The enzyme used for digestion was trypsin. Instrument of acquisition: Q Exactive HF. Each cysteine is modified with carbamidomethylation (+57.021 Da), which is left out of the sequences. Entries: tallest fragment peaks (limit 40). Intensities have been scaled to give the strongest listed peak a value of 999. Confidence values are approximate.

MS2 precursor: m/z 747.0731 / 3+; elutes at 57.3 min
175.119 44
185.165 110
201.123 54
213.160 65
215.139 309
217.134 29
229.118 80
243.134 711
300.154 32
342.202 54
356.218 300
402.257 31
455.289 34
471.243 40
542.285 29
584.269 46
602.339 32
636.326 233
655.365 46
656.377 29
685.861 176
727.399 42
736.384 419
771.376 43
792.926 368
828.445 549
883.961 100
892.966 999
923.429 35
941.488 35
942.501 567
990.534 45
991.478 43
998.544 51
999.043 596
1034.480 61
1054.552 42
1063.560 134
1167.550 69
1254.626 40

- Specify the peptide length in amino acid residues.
  Length: 21 residues.

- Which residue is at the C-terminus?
  Arginine, R.

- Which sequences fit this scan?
  * IELVEALTVGQQAVGEAERAR 0.99

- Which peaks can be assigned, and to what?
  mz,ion
175.119,y1
402.257,y3
602.339,y5
636.326,y12 2+
685.861,y13 2+
736.384,y14 2+
792.926,y15 2+
828.445,y16 2+
892.966,y17 2+
942.501,y18 2+
999.043,y19 2+
1063.560,y20 2+
243.134,b2
356.218,b3
455.289,b4
655.365,b6
771.376,y7-NH3
941.488,y9-NH3
471.243,y9-NH3 2+
1254.626,y12-NH3
883.961,y17-H2O 2+
990.534,y19-NH3 2+
1054.552,y20-H2O 2+
215.139,a2
185.165,int(LV-CO)
201.123,int(TV)
213.160,int(LV)
229.118,int(VE)
300.154,int(VEA)
342.202,int(ELV)

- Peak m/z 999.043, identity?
  For m/z 999.043, the assignment is y19 2+: the last 19 residues (LVEALTVGQQAVGEAERAR), charge 2+.

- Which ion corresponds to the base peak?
  The signal at m/z 892.966 corresponds to y17 2+, namely the last 17 residues (EALTVGQQAVGEAERAR), charge 2+.

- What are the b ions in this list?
  b2, b3, b4 and b6.

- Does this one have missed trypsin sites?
  1, C-terminal to R19.